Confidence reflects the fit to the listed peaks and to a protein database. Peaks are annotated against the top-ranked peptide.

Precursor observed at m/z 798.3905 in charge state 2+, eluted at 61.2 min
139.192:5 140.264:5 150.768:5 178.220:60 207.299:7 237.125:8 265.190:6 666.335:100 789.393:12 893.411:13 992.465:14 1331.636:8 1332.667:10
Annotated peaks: 893.411 (y7); 992.465 (y8); 1331.636 (y10); 666.335 (y10^2); 237.125 (a2); 789.393 (prec-H2O^2)
Call: YTPK[+114.0429]VLEEMESR (90%)
Mods: a diglycine remnant of ubiquitin on K4 | Chemical formula: C68H110N18O24S | Calculated monoisotopic mass: 1594.7661 Da | Precursor error: +0.2 ppm | Bond coverage: 3 of 11 | Measured neutral mass: 1594.766 Da

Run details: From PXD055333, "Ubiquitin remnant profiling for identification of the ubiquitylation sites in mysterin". In terms of species, the sample is from Homo sapiens. Sample conditions: strain: HEK293T; material: cells; genotype: mysterin wild type overexpression; extract: K-ε-GG ubiquitin remnant peptide enrichment. For digestion, trypsin was used. Instrument and fragmentation method: Orbitrap Fusion Lumos, HCD.